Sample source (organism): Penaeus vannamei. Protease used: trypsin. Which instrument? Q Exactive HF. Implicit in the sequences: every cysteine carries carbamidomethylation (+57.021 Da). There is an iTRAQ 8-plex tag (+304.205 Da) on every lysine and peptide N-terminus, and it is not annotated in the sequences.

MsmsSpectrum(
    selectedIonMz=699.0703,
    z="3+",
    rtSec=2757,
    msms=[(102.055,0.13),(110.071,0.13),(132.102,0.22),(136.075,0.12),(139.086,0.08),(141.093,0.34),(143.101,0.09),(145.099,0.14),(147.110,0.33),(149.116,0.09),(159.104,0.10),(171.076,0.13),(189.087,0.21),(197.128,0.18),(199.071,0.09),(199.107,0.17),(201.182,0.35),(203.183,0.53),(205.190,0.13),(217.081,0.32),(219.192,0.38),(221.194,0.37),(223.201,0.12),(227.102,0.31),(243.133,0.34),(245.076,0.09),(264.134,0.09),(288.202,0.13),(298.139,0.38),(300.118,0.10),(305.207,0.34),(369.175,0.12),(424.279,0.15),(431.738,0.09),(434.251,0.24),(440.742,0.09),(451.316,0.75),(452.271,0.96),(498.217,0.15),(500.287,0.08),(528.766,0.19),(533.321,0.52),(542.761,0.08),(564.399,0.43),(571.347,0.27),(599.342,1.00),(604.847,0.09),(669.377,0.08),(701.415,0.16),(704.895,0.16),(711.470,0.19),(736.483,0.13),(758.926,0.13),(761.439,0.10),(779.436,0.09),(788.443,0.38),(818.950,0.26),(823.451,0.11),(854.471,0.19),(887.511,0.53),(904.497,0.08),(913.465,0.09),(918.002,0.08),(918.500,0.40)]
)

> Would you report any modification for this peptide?
No.

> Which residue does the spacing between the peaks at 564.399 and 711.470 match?
Between the peaks lies a gap of 147.071, matching phenylalanine (F), for which the residue mass is 147.068.

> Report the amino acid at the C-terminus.
K, lysine.

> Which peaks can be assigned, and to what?
451.316 y1, 564.399 y2, 711.470 y3, 604.847 y8 2+, 434.251 b1, 533.321 b2, 788.443 b5, 887.511 b6, 298.139 PEA internal, 369.175 PEAA internal, 498.217 PEAAE internal, 102.055 imm(E)

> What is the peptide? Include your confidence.
- EVPSAVPEAAEFIK, 0.99

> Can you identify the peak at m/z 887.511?
The ion at m/z 887.511 is b6, corresponding to the first 6 residues (EVPSAV), charge 1+.